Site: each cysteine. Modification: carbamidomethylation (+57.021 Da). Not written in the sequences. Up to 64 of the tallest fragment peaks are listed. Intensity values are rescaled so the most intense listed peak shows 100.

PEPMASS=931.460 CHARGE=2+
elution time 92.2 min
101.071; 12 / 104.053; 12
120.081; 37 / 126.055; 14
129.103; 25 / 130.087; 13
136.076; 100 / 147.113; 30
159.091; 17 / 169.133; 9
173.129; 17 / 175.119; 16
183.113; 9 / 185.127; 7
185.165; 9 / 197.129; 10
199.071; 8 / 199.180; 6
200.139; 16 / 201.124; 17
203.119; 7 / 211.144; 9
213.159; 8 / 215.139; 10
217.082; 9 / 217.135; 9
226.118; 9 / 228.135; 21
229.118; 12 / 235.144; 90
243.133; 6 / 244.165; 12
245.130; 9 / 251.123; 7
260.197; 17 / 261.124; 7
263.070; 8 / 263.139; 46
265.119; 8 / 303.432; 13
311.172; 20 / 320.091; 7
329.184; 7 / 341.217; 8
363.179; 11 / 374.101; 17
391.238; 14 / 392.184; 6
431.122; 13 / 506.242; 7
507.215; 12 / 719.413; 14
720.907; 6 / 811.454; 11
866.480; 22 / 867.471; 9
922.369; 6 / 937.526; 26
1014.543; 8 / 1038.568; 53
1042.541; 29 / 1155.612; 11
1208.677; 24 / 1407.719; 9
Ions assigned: {"y1 +K": 147.113, "y2 +I": 260.197, "y3 +M": 391.238, "y6 +TNL": 719.413, "y7 +F": 866.480, "y8 +A": 937.526, "y9 +T": 1038.568, "y11 +GL": 1208.677, "b2 +YV": 263.139, "b3 +E": 392.184, "b4 +D": 507.215, "y1-H2O": 129.103, "y1-NH3": 130.087, "b2-H2O": 245.130, "a2": 235.144, "int(LT-H2O)": 197.129, "int(NL-CO)": 200.139, "int(VE-CO)": 201.124, "int(LT)": 215.139, "int(NL)": 228.135, "int(VE)": 229.118, "int(DM(ox))": 263.070, "int(TNL-H2O)": 311.172, "int(DM(ox)G)": 320.091, "int(TNL)": 329.184, "immonium M": 104.053, "immonium F": 120.081, "immonium Y": 136.076}
Peptide matches:
1. YVEDM(ox)GLTAFTNLMIK (confident)
Mods: oxidation on M5
Chemical formula: C83H132N18O26S2
Calculated mass: 1860.9002 Da
Share of listed intensity explained: 65%
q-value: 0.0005

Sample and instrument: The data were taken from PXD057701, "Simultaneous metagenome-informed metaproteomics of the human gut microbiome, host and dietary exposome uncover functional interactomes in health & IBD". Species in the dataset: Homo sapiens and Mus musculus. Cleavage enzyme: trypsin. Ions fragmented via HCD.